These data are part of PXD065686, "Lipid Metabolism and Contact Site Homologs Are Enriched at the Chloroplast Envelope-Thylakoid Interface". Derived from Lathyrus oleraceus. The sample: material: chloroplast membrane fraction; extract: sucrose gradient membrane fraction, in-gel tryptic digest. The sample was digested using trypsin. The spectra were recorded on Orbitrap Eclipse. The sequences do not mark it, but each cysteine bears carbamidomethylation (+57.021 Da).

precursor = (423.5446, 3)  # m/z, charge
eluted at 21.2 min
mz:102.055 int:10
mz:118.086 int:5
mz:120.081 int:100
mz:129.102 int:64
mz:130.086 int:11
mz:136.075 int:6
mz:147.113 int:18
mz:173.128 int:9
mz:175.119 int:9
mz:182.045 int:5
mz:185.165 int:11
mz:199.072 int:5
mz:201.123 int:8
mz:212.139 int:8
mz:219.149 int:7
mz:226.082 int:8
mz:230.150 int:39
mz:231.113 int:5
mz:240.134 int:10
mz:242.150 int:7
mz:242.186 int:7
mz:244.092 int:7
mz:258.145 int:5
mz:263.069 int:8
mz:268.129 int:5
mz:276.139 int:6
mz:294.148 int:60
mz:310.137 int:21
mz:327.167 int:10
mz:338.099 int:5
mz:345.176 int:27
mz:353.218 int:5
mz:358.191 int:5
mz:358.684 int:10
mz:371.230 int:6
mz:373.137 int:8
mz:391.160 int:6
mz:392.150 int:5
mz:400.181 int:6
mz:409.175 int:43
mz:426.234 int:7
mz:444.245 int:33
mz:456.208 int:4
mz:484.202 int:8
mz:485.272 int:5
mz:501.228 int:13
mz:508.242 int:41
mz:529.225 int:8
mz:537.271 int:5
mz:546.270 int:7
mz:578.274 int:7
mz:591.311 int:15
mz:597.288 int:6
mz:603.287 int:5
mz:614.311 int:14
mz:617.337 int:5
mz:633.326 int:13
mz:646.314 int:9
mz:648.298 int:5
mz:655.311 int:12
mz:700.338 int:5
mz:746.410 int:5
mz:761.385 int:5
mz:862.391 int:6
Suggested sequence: IKENEFVDM[Oxidation]K - 99%
Chemical formula: C55H89N13O19S | Precursor mass error: +0.1 ppm | Explained intensity: 72% | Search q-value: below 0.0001 | Source protein: DUF6821 domain-containing protein (KIW84_012363, A0A9D5BHD1) | Residues the ladder does not order: none
Assigned peaks: y1 = 147.113; y2 = 294.148; y3 = 409.175; y4 = 508.242; y5 = 655.311; y9(2+) = 578.274; b2 = 242.186; b3 = 371.230; b4 = 485.272; b5 = 614.311; b6 = 761.385; y1-H2O = 129.102; y1-NH3 = 130.086; y2-CH4SO = 230.150; y2-H2O = 276.139; y3-CH4SO = 345.176; y3-H2O = 391.160; y3-NH3 = 392.150; y4-CH4SO = 444.245; y5-CH4SO = 591.311; y9-CH4SO(2+) = 546.270; b3-H2O = 353.218; b5-NH3 = 597.288; internal EN-H2O = 226.082; internal KE-H2O = 240.134; internal EN = 244.092; internal KE = 258.145; internal DM[Oxidation] = 263.069; internal ENE = 373.137; internal KENE = 501.228; E immonium = 102.055; F immonium = 120.081